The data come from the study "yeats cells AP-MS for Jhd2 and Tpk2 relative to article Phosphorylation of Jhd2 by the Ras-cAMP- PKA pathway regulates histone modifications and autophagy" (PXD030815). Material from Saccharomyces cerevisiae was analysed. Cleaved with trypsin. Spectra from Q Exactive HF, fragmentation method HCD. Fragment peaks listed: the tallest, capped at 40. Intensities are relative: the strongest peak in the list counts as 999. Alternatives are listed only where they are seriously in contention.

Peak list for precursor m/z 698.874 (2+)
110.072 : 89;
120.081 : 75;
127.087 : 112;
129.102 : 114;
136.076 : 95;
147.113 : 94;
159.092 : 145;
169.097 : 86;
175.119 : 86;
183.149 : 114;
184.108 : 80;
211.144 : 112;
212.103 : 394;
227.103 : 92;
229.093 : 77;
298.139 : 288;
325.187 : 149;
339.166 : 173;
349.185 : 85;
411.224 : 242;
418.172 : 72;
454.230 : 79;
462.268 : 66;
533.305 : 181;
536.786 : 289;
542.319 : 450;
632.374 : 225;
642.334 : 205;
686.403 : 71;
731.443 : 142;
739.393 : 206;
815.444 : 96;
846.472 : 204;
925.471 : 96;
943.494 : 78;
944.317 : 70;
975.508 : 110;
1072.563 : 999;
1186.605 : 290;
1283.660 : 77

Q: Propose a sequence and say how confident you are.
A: IPNPEDVVAISSR - very high, 99%

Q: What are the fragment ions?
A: y1 175.119, a2 183.149, int(PN-CO) 184.108, b2 211.144, int(PN) 212.103, int(PE) 227.103, b3 325.187, y3 349.185, y4 462.268, y5 533.305, y10 2+ 536.786, y6 632.374, y12 2+ 642.334, y7 731.443, y8 846.472, y9 975.508, y10 1072.563, y11 1186.605, y12 1283.660

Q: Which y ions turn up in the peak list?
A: y1, y3, y4, y5, y6, y7, y8, y9, y10, y11 and y12.